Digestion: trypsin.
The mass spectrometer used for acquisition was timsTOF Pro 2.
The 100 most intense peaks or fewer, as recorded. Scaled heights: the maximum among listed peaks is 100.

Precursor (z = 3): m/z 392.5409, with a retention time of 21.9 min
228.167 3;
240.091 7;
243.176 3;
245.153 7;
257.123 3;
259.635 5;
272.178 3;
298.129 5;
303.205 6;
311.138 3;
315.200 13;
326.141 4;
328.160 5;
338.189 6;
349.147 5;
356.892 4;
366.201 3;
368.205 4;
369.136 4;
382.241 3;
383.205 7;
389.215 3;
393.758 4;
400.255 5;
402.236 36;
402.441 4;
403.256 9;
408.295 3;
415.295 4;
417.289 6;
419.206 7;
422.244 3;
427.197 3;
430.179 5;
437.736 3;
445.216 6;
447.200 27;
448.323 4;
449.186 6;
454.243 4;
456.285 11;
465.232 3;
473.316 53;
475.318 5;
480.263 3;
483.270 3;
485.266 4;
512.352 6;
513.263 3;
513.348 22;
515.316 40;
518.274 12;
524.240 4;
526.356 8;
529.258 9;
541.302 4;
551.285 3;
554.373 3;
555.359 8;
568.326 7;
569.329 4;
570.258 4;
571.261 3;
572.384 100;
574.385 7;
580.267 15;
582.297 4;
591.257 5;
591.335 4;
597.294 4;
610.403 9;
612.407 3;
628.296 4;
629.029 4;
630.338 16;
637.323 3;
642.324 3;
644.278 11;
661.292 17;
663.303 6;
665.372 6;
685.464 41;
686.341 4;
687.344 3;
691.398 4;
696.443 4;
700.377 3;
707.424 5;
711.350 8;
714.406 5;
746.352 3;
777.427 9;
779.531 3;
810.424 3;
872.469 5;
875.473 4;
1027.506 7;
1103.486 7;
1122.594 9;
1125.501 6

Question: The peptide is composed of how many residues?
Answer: It has 11 residues.

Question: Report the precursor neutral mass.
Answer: Take the m/z, subtract 1.00728, multiply what remains by 3, and you get 1174.601 Da.

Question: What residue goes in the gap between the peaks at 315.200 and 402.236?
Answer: Here the gap is 87.036, a match for serine (S) with its residue mass of 87.032.

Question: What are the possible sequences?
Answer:
- M[+15.9949]KGNVDISAPK: 0.99

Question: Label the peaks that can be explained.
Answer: 315.200 = y3, 402.236 = y4, 419.206 = a4, 430.179 = b4-NH3, 447.200 = b4, 515.316 = y5, 597.294 = b6-CH4SO, 630.338 = y6, 661.292 = b6

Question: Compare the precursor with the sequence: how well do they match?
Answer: Error in ppm: -0.6 (calculated m/z 392.5411).

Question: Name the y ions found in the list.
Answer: y3, y4, y5 and y6.